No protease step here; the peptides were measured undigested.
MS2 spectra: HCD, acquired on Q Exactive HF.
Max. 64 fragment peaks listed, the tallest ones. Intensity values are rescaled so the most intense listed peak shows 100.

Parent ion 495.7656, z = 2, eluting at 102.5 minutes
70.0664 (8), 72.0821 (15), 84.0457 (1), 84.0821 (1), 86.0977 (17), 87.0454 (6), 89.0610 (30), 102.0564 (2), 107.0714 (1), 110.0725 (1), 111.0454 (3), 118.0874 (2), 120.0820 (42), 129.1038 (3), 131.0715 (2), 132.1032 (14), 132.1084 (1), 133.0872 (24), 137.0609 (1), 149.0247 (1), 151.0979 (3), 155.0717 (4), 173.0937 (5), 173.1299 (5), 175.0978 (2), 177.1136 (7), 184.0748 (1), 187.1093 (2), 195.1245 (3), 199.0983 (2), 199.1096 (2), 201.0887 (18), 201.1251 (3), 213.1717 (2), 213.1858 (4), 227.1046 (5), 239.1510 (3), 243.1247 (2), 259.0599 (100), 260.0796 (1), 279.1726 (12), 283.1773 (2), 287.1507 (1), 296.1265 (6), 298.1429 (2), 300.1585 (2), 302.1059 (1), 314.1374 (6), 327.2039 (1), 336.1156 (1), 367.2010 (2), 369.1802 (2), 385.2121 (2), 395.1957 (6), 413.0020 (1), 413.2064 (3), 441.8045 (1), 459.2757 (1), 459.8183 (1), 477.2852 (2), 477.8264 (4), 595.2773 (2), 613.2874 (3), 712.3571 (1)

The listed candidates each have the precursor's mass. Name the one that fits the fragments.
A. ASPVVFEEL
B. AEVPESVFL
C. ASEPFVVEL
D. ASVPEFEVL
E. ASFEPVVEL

Selected: B, AEVPESVFL. b and y ions that find a matching peak: 1 for A, 6 for B, 2 for C, 1 for D and 2 for E.

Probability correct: 95%
Ion assignments: [(132.10, "y1"), (279.17, "y2"), (201.09, "b2"), (300.16, "b3"), (613.29, "b6"), (712.36, "b7"), (595.28, "b6-18"), (173.09, "a2"), (296.13, "int PES-18"), (314.14, "int PES"), (413.21, "int VPES"), (70.07, "immonium P"), (72.08, "immonium V"), (84.05, "immonium E-18"), (86.10, "immonium L/I"), (102.06, "immonium E"), (120.08, "immonium F")]